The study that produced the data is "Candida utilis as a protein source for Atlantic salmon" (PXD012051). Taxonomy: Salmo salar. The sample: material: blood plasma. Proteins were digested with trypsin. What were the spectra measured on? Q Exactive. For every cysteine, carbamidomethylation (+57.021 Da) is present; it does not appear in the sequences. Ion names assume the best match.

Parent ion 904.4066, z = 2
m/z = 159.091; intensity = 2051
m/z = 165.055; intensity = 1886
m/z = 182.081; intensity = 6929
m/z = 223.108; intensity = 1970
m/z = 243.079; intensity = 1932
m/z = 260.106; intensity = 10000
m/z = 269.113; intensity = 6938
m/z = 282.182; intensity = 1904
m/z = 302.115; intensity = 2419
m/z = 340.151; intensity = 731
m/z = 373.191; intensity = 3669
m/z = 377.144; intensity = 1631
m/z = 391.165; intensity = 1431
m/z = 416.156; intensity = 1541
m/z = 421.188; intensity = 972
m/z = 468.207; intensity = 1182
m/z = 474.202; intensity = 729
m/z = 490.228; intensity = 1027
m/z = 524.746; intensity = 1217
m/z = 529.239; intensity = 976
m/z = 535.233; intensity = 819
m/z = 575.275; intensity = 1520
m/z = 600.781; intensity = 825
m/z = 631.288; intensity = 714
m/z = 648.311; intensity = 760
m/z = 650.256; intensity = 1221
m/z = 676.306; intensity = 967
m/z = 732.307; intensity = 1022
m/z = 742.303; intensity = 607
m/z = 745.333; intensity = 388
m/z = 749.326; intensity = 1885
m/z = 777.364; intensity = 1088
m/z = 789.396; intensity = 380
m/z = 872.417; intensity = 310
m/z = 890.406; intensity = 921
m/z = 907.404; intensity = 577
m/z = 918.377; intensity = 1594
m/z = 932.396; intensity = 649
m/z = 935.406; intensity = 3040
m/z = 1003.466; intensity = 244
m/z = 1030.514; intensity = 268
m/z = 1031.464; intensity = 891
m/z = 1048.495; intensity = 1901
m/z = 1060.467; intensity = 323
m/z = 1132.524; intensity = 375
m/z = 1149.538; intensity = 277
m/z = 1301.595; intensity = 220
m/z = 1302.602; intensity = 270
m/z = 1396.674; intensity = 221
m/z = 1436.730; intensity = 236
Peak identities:
- y(1), 182.081
- y(2), 269.113
- y(3), 340.151
- b(2), 260.106
- b(3), 373.191
- b(6), 749.326
- b(7), 935.406
- b(8), 1048.495
- b(9), 1149.538
- y(7)-H2O, 742.303
- b(6)-NH3, 732.307
- b(7)-NH3, 918.377
- b(8)-NH3, 1031.464
- int DW, 302.115
- int FND, 377.144
- int STMA, 391.165
- int NDW, 416.156
- int CIF, 421.188
- int IFND, 490.228
- int NDWL, 529.239
- int CIFN, 535.233
- Imm-W, 159.091
Candidates, best first:
1) VCIFNDWLTSTMASY (99%)
Modified residues: only the fixed ones
Formula: C81H118N18O25S2
Monoisotopic mass: 1806.7957 Da
Precursor mass error: +1.6 ppm
Explained intensity: 69%
Cleavages seen: 9 of 14
Measured neutral mass: 1806.799 Da
Order not shown by the fragments: V1-C2, F4-D6, S10-M12